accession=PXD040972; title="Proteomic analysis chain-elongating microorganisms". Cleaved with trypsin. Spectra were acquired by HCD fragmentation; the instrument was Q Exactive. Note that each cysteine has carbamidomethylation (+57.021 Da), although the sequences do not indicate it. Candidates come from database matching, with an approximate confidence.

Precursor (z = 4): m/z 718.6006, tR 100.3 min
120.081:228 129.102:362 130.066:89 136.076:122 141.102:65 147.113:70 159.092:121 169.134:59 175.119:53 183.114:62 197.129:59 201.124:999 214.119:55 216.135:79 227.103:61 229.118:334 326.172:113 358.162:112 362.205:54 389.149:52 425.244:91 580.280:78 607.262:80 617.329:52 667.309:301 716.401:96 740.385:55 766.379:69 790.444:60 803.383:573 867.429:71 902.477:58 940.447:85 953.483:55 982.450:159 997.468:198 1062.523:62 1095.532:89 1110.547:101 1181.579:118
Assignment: DLEFDMSKVNVNGGAIALGHPVGCSGAR
Probability: 90%
Alternatives: n/a
Modified residues: only the fixed ones
Chemical formula: C121H195N37O40S2
Monoisotopic mass: 2870.3803 Da
Error: -2.5 ppm
Bonds covered: 11 of 27
Neutral mass: 2870.373 Da
Residues whose order the peaks leave open: D1-L2, F4-K8, V9-N12, G13-I16, P21-V22, G23-A27
Ions assigned:
120.08  imm. F
169.13  int PV-28
175.12  y1
197.13  int PV
201.12  a2
214.12  int VN
216.14  int SK
229.12  b2
358.16  b3
607.26  y6
740.39  y16^2
803.38  y8
940.45  y9
953.48  y20^2
997.47  y10
1110.55  y11
1181.58  y12